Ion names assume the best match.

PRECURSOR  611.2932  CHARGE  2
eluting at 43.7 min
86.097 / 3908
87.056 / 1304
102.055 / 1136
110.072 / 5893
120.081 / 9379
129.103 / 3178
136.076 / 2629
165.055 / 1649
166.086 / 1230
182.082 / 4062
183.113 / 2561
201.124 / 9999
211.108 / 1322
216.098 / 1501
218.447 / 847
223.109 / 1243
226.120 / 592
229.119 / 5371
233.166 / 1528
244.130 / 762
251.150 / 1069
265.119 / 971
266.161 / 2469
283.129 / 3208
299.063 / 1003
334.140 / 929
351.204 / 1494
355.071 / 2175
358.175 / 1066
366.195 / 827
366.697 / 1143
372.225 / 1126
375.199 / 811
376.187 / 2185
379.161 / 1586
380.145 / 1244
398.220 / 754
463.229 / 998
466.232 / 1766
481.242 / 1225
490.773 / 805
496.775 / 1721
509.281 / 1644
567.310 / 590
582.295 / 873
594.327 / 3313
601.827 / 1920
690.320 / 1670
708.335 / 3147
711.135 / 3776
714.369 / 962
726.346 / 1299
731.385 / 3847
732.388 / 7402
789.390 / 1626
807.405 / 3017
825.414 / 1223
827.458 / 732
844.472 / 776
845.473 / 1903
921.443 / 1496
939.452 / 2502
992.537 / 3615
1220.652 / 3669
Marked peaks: 182.082 [y1], 283.129 [y2], 481.242 [b4], 582.295 [b5], 726.346 [b7], 825.414 [b8], 939.452 [b9], 265.119 [y2-H2O], 379.161 [y3-H2O], 380.145 [y3-NH3], 463.229 [b4-H2O], 708.335 [b7-H2O], 807.405 [b8-H2O], 921.443 [b9-H2O], 102.055 [a1], 226.120 [internal-GSV-H2O], 244.130 [internal-GSV], 358.175 [internal-GSVN], 86.097 [imm(L/I)], 87.056 [imm(N)], 110.072 [imm(H)], 136.076 [imm(Y)]
Proposed sequence: ETIHTGSVNTY
Chance of being right: 99%
Mods: none
Molecular formula: C52H80N14O20
Theoretical neutral mass: 1220.5673 Da
Precursor error: +3.7 ppm
Backbone bonds with an ion: 6 of 10
Source protein: Usherin (USH2A, O75445)
Position in protein: 3449-3459
Precursor neutral mass: 1220.572 Da
Apparently also in the isolation window: EVFIHKDKGF (2+, m/z 610.33): 166.086 [y1], 223.109 [y2], 229.119 [b2], 351.204 [y3], 376.187 [b3], 466.232 [y4], 594.327 [y5], 731.385 [y6], 844.472 [y7]

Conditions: Species sampled: Homo sapiens. Sample conditions: extract: MHC class I immunoprecipitated peptides. Was there a digestion step? No, the peptides were measured without protease treatment. MS/MS acquired on orbitrap.